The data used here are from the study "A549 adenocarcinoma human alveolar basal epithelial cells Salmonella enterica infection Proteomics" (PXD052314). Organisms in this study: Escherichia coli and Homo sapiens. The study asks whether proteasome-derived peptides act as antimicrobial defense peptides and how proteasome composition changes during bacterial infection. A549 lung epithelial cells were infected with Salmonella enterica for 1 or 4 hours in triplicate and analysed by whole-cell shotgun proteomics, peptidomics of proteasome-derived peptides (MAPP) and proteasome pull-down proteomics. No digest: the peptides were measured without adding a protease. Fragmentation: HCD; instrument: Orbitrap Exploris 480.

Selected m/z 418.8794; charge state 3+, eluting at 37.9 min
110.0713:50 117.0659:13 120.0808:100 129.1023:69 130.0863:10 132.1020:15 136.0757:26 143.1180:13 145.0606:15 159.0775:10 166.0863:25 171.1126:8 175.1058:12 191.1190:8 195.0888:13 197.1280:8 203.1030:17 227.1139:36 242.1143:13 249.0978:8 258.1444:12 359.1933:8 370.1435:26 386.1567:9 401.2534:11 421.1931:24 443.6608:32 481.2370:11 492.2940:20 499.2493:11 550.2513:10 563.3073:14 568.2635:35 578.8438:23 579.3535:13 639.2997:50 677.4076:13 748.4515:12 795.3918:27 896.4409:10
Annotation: Imm-H 110.0713 | a2 117.0659 | Imm-F 120.0808 | internal GL-CO 143.1180 | b2 145.0606 | internal TG 159.0775 | internal GL 171.1126 | internal GH 195.0888 | internal TT 203.1030 | y2 227.1139 | b3 258.1444 | b4 359.1933 | y4 421.1931 | y10++ 499.2493 | y5 568.2635 | y6 639.2997 | y8 795.3918 | y9 896.4409
Candidate: SGLTTGVAFGHHA, near certain
Mods: none
Calculated monoisotopic mass: 1253.6153 Da
Precursor error: +0.9 ppm
Matched intensity: 54%
Cleavages seen: 8 of 12
Protein: Pre-mRNA-processing factor 19 (PRPF19, Q9UMS4)
Species: Homo sapiens
Residues the ladder does not order: S1-G2, G6-V7, G10-H11, H12-A13